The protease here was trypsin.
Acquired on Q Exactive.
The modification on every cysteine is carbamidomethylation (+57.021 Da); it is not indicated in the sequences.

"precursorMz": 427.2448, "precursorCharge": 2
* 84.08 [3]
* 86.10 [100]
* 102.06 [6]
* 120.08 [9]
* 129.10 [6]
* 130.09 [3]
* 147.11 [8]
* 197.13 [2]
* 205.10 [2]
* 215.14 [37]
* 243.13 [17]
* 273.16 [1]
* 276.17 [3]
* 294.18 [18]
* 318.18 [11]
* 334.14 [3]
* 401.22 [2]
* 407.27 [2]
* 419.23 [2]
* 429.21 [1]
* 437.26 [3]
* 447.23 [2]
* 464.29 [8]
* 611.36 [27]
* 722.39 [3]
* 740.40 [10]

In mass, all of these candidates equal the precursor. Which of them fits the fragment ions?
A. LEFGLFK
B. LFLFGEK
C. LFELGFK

A, which is LEFGLFK.

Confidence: 99%
Fragment annotation: 84.08 (K-NH3 immonium) | 86.10 (L/I immonium) | 102.06 (E immonium) | 120.08 (F immonium) | 129.10 (y1-H2O) | 130.09 (y1-NH3) | 147.11 (y1) | 205.10 (internal-FG) | 215.14 (a2) | 243.13 (b2) | 276.17 (y2-H2O) | 294.18 (y2) | 318.18 (internal-FGL) | 334.14 (internal-EFG) | 407.27 (y3) | 419.23 (a4) | 429.21 (b4-H2O) | 447.23 (b4) | 464.29 (y4) | 611.36 (y5) | 722.39 (y6-H2O) | 740.40 (y6)